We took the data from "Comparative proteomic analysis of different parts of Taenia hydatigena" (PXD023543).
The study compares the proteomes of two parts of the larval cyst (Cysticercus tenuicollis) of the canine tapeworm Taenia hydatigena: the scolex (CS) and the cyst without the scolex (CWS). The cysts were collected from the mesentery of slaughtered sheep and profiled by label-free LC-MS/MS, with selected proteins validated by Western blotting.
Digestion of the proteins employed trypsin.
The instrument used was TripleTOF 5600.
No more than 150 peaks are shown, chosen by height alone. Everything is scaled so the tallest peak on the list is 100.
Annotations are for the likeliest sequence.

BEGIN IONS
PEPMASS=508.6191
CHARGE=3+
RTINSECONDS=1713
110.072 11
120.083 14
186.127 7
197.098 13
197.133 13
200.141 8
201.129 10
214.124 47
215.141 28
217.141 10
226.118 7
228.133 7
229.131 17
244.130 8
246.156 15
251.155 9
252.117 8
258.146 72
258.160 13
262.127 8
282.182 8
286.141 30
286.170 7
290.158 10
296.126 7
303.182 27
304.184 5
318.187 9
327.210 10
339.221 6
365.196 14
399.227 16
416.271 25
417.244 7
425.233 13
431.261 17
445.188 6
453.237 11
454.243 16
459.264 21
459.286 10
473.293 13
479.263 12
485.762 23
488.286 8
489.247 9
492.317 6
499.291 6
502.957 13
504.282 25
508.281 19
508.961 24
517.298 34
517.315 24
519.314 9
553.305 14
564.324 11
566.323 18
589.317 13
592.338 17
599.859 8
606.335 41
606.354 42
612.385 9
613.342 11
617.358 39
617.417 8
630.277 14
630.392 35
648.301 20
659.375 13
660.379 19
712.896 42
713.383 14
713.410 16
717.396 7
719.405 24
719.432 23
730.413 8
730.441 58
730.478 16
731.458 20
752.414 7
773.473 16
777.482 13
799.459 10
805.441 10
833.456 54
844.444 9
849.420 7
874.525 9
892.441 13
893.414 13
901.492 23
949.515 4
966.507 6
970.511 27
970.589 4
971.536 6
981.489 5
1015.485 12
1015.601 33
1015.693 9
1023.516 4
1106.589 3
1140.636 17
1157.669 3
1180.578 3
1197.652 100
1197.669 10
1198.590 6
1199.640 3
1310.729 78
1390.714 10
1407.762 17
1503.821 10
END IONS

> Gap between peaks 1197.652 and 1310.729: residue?
The step is 113.077; leucine or isoleucine (L/I) has residue mass 113.084 and matches it.

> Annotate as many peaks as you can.
110.072	immonium H
120.083	immonium F
186.127	a2
228.133	internal IGG
229.131	y2-NH3
246.156	y2
365.196	internal LHN
459.264	y4
485.762	y8^2
489.247	internal NIFN
589.317	y5-NH3
606.335	y5
712.896	y13^2
719.432	y6
805.441	b8
833.456	y7
901.492	b9-NH3
970.511	y8
1140.636	y10
1197.652	y11
1310.729	y12
1407.762	y13-NH3

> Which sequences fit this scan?
VNIGGLHNIFNVAR - firm, 99%

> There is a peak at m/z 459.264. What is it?
The peak at m/z 459.264 comes from y4, that is, the last 4 residues (NVAR), charge 1+.